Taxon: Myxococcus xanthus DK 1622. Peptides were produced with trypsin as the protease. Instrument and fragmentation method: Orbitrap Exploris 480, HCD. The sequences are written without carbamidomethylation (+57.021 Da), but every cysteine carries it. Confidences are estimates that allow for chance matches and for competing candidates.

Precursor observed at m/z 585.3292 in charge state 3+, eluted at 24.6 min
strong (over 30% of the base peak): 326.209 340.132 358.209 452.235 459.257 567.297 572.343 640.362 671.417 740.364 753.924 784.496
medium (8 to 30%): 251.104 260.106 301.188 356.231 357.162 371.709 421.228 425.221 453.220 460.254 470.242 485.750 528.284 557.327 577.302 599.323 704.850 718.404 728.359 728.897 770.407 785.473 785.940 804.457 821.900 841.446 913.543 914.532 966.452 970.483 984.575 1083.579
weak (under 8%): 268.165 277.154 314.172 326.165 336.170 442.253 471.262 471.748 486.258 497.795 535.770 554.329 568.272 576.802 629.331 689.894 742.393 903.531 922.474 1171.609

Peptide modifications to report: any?
None to report.

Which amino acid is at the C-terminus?
Lysine, K.

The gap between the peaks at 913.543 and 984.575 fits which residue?
Difference 71.032, in line with alanine (A) (residue mass 71.037).

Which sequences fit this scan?
  IEKNEGVAELVLTGPGK | 99%

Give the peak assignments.
301.188	y(3)
314.172	internal-AEL
336.170	b(6)(2+)
358.209	y(4)
421.228	b(8)(2+)
459.257	y(5)
485.750	b(9)(2+)
554.329	y(6)-H2O
572.343	y(6)
671.417	y(7)
718.404	b(14)-H2O(2+)
770.407	b(7)
784.496	y(8)
841.446	b(8)
913.543	y(9)
970.483	b(9)
984.575	y(10)
1083.579	b(10)